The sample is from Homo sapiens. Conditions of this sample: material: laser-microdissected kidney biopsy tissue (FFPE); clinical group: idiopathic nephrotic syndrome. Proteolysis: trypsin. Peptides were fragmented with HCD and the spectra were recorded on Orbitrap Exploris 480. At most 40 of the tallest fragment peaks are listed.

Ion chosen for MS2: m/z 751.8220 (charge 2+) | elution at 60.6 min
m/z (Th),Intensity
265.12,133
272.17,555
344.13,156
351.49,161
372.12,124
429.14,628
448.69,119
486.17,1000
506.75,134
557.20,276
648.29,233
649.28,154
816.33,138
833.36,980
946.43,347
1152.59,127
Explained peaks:
mz,ion
272.17,y2 +PR
648.29,y5 +SC(cam)E
833.36,y7 +GQ
946.43,y8 +L
372.12,b3 +C(pyrocam)DI
429.14,b4 +G
486.17,b5 +G
557.20,b6 +A
816.33,y7-17
344.13,a3
Likeliest peptide: C(pyrocam)DIGGALGQSC(cam)EPR [moderate, 70%]; alternatively none of these [very weak, 30%]